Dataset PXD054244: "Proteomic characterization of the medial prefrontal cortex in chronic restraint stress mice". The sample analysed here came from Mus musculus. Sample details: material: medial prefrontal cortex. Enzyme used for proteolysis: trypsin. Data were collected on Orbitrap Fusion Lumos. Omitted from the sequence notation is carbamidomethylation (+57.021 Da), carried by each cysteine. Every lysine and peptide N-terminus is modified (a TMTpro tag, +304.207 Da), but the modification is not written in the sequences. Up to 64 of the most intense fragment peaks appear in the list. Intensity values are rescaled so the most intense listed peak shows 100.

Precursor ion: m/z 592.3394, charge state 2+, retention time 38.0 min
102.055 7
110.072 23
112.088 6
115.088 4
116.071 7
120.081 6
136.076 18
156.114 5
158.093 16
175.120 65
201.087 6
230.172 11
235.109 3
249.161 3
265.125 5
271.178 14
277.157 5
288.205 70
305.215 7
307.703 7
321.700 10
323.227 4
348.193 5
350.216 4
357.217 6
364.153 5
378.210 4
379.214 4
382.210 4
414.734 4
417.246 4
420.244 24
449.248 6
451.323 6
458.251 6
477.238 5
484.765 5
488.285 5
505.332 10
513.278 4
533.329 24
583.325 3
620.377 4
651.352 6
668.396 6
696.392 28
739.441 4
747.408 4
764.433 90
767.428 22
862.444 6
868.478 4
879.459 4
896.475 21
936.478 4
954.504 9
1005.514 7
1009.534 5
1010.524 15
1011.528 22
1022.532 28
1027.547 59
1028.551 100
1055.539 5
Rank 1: DLYAELR - 0.99
Modified residues: only the fixed ones; Calculated monoisotopic mass: 1182.6569 Da; Mass error: +6.2 ppm; Bond coverage: 6 of 6; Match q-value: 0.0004; Precursor neutral mass: 1182.664 Da; Residues the ladder does not order: none
Explained peaks: immonium E = 102.055, immonium R-NH3 = 112.088, immonium Y = 136.076, y1-NH3 = 158.093, y1 = 175.120, int(AE) = 201.087, int(YA) = 235.109, int(LY-CO) = 249.161, y2-NH3 = 271.178, int(LY) = 277.157, y2 = 288.205, intact tag = 305.215, int(LYA) = 348.193, int(YAE) = 364.153, y3 = 417.246, b1 = 420.244, int(LYAE) = 477.238, y4 = 488.285, a2 = 505.332, b2 = 533.329, y5 = 651.352, a3 = 668.396, b3 = 696.392, y6-NH3 = 747.408, y6 = 764.433, b4 = 767.428, a5 = 868.478, b5 = 896.475